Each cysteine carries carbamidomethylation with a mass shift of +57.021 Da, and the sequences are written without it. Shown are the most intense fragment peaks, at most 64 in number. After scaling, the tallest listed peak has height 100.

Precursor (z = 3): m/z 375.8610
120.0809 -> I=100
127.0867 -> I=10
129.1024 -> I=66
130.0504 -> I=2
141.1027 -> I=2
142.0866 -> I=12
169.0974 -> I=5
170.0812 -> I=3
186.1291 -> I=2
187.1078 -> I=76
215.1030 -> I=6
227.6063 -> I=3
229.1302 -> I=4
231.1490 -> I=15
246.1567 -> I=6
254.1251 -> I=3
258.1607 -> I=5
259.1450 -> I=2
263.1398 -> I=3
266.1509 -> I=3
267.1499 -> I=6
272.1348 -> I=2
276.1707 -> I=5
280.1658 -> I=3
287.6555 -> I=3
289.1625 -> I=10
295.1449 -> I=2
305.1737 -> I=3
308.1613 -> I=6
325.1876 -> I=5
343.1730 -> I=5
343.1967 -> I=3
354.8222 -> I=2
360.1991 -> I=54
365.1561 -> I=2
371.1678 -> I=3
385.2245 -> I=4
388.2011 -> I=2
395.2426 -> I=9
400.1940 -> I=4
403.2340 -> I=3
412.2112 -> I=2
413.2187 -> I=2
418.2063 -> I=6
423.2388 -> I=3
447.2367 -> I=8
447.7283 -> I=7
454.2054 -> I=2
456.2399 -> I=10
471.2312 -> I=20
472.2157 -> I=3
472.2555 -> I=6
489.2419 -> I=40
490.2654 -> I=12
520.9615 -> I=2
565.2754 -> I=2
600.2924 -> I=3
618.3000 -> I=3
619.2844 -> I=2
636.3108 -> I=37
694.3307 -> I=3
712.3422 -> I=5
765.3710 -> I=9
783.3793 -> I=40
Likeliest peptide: DVKFFENRA
Estimated confidence: secure
Molecular formula: C51H76N14O15
Calculated mass: 1124.5615 Da
Precursor mass error: -0.3 ppm
Share of listed intensity explained: 69%
Bonds covered: 6 of 8
Precursor neutral mass: 1124.561 Da
Specificity: one end was not made by the enzyme
Peak annotations:
imm(F)	120.0809
a2	187.1078
b2	215.1030
y2-NH3	229.1302
y2	246.1567
int. FF-CO	267.1499
int. KF	276.1707
int. FF	295.1449
b3-H2O	325.1876
y3-NH3	343.1730
b3	343.1967
y3	360.1991
int. ENR	400.1940
int. KFF	423.2388
y7-H2O 2+	447.2367
y7-NH3 2+	447.7283
y7 2+	456.2399
y4-H2O	471.2312
y4-NH3	472.2157
b4-H2O	472.2555
y4	489.2419
b4	490.2654
y5-H2O	618.3000
y5-NH3	619.2844
y5	636.3108
y6-H2O	765.3710
y6	783.3793

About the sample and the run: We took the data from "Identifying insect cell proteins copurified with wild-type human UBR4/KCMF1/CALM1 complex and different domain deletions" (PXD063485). The sample was taken from Trichoplusia ni. Recorded for this sample: strain: High Five cells; material: purified recombinant human UBR4/KCMF1/CALM1 complex with copurified insect proteins; extract: HisTrap affinity and size-exclusion purification. Digested with Asp-N. Spectra were recorded on Orbitrap Exploris 480 using HCD fragmentation.